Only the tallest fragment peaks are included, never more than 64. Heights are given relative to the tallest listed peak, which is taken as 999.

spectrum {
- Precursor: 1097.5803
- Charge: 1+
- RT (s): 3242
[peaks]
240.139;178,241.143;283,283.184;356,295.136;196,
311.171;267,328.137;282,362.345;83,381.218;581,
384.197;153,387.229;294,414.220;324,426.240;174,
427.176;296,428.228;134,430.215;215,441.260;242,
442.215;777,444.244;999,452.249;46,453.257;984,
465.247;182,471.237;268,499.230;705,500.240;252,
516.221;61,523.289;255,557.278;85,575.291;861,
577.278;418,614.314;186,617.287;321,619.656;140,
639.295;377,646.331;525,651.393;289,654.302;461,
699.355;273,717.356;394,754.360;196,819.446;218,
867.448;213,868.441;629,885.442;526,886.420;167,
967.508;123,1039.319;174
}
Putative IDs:
  (ac)-AVPAAAMGPSAL [near certain]
Modified residues: acetylation on the N-terminus | Precursor mass error: +13.1 ppm | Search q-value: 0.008 | Protein: THO complex subunit 3 (THOC3, Q96J01) | Position in protein: 2-13 | Precursor neutral mass: 1096.573 Da | Order not fixed by the main ion series: A1-V2, P3-A4, P9-L12
Peak assignments: 387.229 [y4] | 444.244 [y5] | 575.291 [y6] | 646.331 [y7] | 717.356 [y8] | 885.442 [y10] | 381.218 [b4] | 452.249 [b5] | 523.289 [b6] | 654.302 [b7] | 557.278 [y6-H2O] | 699.355 [y8-H2O] | 867.448 [y10-H2O] | 240.139 [int(PAA)] | 311.171 [int(PAAA)] | 442.215 [int(PAAAM)] | 499.230 [int(PAAAMG)] | 500.240 [int(PAAAMG) isotope]

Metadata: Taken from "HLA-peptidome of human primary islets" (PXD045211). In terms of species, the sample is from Homo sapiens. Which protease was used? None; the peptides were measured undigested. Instrument: timsTOF SCP.